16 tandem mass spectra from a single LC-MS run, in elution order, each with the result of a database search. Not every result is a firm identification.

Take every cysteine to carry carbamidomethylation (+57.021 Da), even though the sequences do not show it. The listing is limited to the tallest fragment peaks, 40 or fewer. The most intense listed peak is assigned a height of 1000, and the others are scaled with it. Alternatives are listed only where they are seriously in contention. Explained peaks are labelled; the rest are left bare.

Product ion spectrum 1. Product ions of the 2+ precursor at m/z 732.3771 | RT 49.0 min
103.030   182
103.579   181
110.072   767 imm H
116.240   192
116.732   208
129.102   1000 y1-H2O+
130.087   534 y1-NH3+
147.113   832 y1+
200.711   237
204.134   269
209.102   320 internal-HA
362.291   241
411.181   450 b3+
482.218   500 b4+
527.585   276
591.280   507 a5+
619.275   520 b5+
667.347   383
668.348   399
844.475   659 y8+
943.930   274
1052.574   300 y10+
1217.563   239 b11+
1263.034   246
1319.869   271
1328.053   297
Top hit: ICHAHPTLSEAVK selected as M+1
P(correct): 0.90
Other possibilities: none found
Monoisotopic mass: 1461.7398 Da
Bond coverage: 5 of 12
Taxon: Bordetella bronchiseptica
Precursor neutral mass: 1462.740 Da (M+1 peak)

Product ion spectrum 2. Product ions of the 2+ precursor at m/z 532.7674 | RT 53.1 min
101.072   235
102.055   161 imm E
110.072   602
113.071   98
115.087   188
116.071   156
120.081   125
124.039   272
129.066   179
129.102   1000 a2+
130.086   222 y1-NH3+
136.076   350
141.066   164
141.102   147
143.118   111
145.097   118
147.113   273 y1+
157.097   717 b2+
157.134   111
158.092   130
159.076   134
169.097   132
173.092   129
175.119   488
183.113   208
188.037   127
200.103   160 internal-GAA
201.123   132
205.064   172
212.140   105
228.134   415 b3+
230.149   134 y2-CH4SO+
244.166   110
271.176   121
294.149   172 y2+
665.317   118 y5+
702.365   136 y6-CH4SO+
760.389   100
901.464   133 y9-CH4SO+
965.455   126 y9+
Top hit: VGAATEVE(me)M(ox)K
P(correct): 0.45
Other possibilities: VGAATE(me)VEM(ox)K (prob. 0.45)
The fragments leave the site open.
Taxon: Bordetella bronchiseptica
Precursor neutral mass: 1063.520 Da

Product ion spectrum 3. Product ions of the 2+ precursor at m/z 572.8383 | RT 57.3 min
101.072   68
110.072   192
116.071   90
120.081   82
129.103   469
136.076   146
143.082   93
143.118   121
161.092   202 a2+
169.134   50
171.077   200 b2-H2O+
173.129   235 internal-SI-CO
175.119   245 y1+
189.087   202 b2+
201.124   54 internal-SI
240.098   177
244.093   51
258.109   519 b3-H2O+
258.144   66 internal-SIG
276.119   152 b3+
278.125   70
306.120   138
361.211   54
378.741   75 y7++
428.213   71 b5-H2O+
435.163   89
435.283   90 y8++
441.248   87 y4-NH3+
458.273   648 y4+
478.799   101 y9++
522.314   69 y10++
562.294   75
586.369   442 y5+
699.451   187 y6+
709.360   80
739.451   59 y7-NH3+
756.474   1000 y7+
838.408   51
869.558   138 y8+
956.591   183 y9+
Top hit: TSSIGIKPVSR
P(correct): 0.99
Other possibilities: none found
Monoisotopic mass: 1143.6612 Da
Bond coverage: 8 of 10
Taxon: Bordetella bronchiseptica
Precursor neutral mass: 1143.662 Da

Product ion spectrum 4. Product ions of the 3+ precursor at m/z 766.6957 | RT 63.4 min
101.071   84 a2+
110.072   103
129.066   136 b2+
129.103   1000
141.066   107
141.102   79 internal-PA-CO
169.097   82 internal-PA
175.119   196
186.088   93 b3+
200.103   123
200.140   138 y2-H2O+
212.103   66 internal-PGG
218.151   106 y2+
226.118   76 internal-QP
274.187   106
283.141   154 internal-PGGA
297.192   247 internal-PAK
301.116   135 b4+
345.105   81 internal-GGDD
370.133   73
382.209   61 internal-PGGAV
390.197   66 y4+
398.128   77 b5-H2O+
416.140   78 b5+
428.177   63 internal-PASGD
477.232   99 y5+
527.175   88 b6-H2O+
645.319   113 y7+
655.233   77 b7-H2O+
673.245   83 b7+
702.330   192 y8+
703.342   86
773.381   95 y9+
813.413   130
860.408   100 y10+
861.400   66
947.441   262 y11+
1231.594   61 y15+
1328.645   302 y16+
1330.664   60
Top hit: AGGDDEQPAKPGGAVSSAGPASGDKA selected as M+1
P(correct): 0.99
Other possibilities: none found
Monoisotopic mass: 2296.0567 Da
Bond coverage: 15 of 25
Taxon: Bordetella bronchiseptica
Precursor neutral mass: 2297.065 Da (M+1 peak)

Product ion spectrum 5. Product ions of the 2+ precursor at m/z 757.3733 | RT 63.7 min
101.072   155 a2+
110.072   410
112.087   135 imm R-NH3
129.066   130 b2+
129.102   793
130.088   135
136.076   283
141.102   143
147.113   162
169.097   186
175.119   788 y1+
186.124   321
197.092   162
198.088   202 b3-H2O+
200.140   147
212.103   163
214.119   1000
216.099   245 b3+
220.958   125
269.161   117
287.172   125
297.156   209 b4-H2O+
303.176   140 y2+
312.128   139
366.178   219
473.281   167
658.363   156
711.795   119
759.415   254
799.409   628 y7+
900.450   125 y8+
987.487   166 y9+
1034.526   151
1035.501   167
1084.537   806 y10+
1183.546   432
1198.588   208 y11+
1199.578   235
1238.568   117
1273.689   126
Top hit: GASVNPSTPEQAAQR selected as M+1
P(correct): 0.98
Other possibilities: none found
Monoisotopic mass: 1511.7328 Da
Bond coverage: 9 of 14
Taxon: Bordetella bronchiseptica
Precursor neutral mass: 1512.732 Da (M+1 peak)

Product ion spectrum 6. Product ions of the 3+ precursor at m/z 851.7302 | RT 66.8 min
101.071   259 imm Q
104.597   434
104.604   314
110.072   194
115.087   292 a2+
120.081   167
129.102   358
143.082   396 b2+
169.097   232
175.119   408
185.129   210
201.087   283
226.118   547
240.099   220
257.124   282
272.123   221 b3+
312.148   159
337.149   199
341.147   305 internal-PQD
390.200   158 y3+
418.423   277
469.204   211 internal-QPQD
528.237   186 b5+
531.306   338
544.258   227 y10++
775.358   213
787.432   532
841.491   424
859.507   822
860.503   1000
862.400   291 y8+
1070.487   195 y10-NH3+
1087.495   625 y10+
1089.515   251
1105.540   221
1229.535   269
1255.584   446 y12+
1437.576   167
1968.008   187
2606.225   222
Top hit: AAEQQQPQDGAATPAPQTGGQENKE selected as M+2
P(correct): 0.90
Other possibilities: none found
Monoisotopic mass: 2550.1583 Da
Bond coverage: 7 of 24
Taxon: Bordetella bronchiseptica
Precursor neutral mass: 2552.169 Da (M+2 peak)

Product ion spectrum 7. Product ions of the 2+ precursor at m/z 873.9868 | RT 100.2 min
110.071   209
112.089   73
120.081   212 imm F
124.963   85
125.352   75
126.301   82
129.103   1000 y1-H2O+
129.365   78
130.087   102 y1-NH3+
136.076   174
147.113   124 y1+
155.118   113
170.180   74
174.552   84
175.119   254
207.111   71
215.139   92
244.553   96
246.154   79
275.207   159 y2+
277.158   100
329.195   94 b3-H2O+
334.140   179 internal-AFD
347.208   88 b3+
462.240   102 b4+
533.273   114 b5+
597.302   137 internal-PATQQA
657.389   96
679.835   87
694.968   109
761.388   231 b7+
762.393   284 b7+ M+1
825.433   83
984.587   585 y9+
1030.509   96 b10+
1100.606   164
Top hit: KAFDALDPATQQALKK selected as M+2
P(correct): 0.90
Other possibilities: none found
Monoisotopic mass: 1743.9519 Da
Bond coverage: 7 of 15
Taxon: Bordetella bronchiseptica
Precursor neutral mass: 1745.959 Da (M+2 peak)

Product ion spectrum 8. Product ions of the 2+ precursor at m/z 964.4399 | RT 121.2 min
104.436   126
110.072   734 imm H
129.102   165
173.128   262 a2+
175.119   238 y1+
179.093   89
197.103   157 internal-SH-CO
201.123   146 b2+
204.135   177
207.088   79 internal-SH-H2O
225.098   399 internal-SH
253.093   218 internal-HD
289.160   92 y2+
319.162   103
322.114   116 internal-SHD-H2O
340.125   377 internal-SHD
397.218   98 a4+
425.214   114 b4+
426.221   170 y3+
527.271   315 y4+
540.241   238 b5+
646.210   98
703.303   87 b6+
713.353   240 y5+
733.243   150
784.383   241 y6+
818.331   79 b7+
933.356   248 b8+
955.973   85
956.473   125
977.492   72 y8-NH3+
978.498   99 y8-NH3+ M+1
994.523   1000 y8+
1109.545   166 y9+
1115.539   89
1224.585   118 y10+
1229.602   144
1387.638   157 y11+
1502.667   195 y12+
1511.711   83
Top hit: TVSHDYDDPLAWTHNR selected as M+1
P(correct): 0.99
Other possibilities: none found
Monoisotopic mass: 1925.8656 Da
Bond coverage: 12 of 15
Taxon: Bordetella bronchiseptica
Precursor neutral mass: 1926.865 Da (M+1 peak)

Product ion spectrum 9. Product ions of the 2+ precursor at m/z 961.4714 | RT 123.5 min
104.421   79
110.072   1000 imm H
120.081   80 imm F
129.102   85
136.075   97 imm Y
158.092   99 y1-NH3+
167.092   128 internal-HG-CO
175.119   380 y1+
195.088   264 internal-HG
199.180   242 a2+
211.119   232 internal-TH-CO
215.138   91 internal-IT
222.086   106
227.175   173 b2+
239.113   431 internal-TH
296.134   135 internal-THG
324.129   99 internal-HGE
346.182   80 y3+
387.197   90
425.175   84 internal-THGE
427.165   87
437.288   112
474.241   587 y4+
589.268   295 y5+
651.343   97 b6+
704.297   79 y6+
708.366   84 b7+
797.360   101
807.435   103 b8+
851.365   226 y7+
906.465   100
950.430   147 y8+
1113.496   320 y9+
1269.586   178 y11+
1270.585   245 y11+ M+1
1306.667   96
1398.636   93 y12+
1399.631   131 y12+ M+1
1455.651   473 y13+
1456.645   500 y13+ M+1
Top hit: IITHGEGVYVFDDQGNR selected as M+2
P(correct): 0.99
Other possibilities: none found
Monoisotopic mass: 1918.9173 Da
Bond coverage: 13 of 16
Taxon: Bordetella bronchiseptica
Precursor neutral mass: 1920.928 Da (M+2 peak)

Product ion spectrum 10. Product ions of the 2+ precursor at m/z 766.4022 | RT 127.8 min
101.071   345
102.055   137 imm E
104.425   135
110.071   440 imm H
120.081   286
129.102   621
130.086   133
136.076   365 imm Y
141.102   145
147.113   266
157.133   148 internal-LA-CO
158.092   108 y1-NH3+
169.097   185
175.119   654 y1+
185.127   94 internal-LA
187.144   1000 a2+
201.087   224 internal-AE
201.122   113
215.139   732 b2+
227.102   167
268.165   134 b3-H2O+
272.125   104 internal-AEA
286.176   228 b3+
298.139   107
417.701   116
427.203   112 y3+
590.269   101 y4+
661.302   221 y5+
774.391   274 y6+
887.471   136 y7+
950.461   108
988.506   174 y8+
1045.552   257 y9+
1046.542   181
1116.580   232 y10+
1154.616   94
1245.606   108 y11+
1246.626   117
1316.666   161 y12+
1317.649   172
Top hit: TLAEAGTILAYHDR selected as M+1
P(correct): 0.99
Other possibilities: none found
Monoisotopic mass: 1529.7838 Da
Bond coverage: 11 of 13
Taxon: Bordetella bronchiseptica
Precursor neutral mass: 1530.790 Da (M+1 peak)

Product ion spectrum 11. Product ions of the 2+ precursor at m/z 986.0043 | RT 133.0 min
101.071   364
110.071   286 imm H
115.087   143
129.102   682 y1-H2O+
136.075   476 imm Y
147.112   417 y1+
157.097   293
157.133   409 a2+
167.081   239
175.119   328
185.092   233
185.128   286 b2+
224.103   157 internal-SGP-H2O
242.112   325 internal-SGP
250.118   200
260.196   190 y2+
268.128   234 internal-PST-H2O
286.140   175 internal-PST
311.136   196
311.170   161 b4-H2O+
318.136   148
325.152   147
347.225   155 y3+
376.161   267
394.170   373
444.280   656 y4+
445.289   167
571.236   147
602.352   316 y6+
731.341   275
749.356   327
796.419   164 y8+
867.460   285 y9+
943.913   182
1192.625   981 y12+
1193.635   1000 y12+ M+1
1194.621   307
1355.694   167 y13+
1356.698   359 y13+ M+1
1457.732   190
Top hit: ALSGPSTYPLDAGHSAPSLK selected as M+2
P(correct): 0.99
Other possibilities: none found
Monoisotopic mass: 1967.9953 Da
Bond coverage: 10 of 19
Taxon: Bordetella bronchiseptica
Precursor neutral mass: 1969.994 Da (M+2 peak)

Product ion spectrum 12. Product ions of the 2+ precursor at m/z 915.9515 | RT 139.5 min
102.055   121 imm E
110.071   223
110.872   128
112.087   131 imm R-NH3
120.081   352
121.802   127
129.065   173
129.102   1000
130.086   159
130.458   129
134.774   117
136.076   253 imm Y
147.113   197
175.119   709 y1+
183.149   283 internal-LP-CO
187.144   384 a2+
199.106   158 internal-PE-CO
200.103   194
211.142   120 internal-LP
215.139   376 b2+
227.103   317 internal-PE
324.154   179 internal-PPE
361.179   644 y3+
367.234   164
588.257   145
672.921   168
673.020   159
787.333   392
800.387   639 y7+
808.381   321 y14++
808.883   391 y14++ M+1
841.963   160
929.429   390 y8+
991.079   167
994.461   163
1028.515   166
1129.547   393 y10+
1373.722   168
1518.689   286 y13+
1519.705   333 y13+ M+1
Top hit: TLPPEYTVEPVQDGER selected as M+1
P(correct): 0.99
Other possibilities: none found
Monoisotopic mass: 1828.8843 Da
Bond coverage: 7 of 15
Taxon: Bordetella bronchiseptica
Precursor neutral mass: 1829.888 Da (M+1 peak)

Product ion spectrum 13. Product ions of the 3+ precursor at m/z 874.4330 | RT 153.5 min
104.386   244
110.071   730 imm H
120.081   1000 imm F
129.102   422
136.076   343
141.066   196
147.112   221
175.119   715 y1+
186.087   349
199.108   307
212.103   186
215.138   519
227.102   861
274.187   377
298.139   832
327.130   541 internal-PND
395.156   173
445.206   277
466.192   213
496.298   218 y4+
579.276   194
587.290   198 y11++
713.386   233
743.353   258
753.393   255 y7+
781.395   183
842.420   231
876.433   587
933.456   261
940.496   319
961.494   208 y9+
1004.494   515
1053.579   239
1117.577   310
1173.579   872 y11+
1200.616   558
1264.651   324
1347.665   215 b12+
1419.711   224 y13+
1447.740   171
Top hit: LRETGVAFPNDFVPDAHAADLHAR selected as M+2
P(correct): 0.85
Other possibilities: none found
Monoisotopic mass: 2618.2990 Da
Bond coverage: 7 of 23
Taxon: Bordetella bronchiseptica
Precursor neutral mass: 2620.277 Da (M+2 peak)

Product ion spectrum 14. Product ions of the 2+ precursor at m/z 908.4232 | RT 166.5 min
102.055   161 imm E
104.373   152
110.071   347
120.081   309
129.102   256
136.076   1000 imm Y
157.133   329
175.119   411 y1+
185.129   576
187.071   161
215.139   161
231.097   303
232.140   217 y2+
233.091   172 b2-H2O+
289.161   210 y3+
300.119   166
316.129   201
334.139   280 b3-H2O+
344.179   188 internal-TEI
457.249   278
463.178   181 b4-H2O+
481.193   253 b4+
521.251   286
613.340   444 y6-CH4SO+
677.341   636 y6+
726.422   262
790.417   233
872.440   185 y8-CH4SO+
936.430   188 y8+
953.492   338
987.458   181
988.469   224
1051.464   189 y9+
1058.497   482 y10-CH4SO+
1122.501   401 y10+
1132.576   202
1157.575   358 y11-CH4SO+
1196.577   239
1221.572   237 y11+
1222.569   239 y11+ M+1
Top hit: YSTEIVADQMQM(ox)LGGR selected as M+1
P(correct): 0.95
Other possibilities: none found
Monoisotopic mass: 1813.8339 Da
Bond coverage: 9 of 15
Taxon: Bordetella bronchiseptica
Precursor neutral mass: 1814.832 Da (M+1 peak)

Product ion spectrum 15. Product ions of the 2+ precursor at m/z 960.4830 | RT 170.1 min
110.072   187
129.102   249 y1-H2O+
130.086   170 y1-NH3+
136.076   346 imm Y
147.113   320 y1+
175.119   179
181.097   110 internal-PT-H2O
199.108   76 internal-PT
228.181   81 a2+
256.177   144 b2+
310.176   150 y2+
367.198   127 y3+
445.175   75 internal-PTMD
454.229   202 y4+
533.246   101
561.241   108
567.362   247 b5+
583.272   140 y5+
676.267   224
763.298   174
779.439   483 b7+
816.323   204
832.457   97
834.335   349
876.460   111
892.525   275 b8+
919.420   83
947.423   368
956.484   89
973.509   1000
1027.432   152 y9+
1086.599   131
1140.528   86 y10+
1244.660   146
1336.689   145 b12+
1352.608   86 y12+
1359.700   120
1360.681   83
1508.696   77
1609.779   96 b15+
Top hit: RVPTLPDLPTMDESGYK selected as M+1
P(correct): 0.99
Other possibilities: none found
Monoisotopic mass: 1917.9506 Da
Bond coverage: 9 of 16
Taxon: Bordetella bronchiseptica
Precursor neutral mass: 1918.951 Da (M+1 peak)

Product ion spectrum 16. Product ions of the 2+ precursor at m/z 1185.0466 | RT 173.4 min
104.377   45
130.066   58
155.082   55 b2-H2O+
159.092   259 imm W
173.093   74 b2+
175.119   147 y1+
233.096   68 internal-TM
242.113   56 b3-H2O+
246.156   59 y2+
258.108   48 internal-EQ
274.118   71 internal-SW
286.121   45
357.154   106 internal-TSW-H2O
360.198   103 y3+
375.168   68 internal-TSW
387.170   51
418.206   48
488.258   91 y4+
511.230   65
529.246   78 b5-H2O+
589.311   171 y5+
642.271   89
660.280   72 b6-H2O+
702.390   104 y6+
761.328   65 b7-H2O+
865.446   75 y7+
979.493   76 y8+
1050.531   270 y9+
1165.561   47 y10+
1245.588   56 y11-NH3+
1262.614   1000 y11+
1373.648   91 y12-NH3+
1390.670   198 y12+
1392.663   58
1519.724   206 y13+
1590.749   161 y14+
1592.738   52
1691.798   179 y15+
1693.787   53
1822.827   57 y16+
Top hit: ATSWTMTAEQPDANYLTQNAR
P(correct): 0.99
Other possibilities: none found
Monoisotopic mass: 2368.0754 Da
Bond coverage: 17 of 20
Taxon: Bordetella bronchiseptica
Precursor neutral mass: 2368.079 Da

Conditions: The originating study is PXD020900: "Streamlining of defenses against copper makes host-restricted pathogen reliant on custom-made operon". Taxonomy: Bordetella bronchiseptica. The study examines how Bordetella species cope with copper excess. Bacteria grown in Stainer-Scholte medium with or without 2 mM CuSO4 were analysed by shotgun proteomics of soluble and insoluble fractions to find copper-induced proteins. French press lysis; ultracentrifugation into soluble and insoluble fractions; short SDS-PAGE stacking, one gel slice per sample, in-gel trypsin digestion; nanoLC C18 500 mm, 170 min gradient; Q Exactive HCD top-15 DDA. Experimental condition: material: cells; medium: Stainer-Scholte medium. The proteins were cleaved with trypsin. Acquisition was done on Q Exactive.